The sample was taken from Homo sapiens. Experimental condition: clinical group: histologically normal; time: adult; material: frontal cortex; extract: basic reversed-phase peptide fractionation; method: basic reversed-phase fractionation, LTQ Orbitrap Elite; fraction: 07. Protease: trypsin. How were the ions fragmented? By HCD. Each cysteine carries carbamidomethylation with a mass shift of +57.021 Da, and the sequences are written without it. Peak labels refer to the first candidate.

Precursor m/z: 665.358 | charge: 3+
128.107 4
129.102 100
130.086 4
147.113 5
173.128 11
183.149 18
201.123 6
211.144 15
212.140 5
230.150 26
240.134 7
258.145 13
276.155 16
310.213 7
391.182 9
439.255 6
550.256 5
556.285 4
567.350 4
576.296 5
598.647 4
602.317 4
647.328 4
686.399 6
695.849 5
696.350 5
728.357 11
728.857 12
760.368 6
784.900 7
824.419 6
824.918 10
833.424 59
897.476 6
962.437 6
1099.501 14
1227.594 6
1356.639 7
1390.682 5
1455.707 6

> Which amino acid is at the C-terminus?
K, lysine.

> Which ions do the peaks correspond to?
y1 at 147.113, y2 at 276.155, y3 at 391.182, y5 at 576.296, y8 at 962.437, y9 at 1099.501, y9^2 at 550.256, y10 at 1227.594, y11 at 1356.639, y12 at 1455.707, y12^2 at 728.357, y13^2 at 784.900, y14^2 at 833.424, y15^2 at 897.476, y15^3 at 598.647, b2 at 201.123, y1-18 at 129.102, y1-17 at 130.086, y2-18 at 258.145, y14-18^2 at 824.419, y14-17^2 at 824.918, a2 at 173.128, int(PI-28) at 183.149, int(PI) at 211.144, int(TK-18) at 212.140, int(TK) at 230.150, int(PIV) at 310.213, int(PIVE) at 439.255, int(PIVEK) at 567.350, y12^2+i at 728.857

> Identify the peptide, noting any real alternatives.
- VTKPIVEKHEQEGKDEK - 99%